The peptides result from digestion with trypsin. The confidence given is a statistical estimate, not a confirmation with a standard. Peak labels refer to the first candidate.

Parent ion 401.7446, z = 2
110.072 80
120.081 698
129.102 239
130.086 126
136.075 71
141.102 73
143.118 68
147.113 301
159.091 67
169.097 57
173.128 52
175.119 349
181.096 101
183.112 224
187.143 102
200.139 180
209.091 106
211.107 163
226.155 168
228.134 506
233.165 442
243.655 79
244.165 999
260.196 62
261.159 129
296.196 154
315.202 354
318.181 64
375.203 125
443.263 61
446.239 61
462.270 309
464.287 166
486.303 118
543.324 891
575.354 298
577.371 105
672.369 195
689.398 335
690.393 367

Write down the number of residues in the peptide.
A total of 7 residues.

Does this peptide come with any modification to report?
No, none.

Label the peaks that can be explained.
y1 at 147.113, y2 at 244.165, y3 at 315.202, y4 at 462.270, y5 at 575.354, y6 at 689.398, b2 at 228.134, y1-H2O at 129.102, y1-NH3 at 130.086, y2-H2O at 226.155, y6-NH3 at 672.369, b2-NH3 at 211.107, a2 at 200.139, int. AP-CO at 141.102, int. AP at 169.097, int. NIF at 375.203, int. NIFA at 446.239, imm. F at 120.081

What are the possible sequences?
LNIFAPK
Certainty: almost certain, 99%
Probably mixed in: LFGPLTR/2 at m/z 402.24, with y1 at 175.119, b2 at 261.159, b3 at 318.181, y4 at 486.303, y5 at 543.324, y6 at 690.393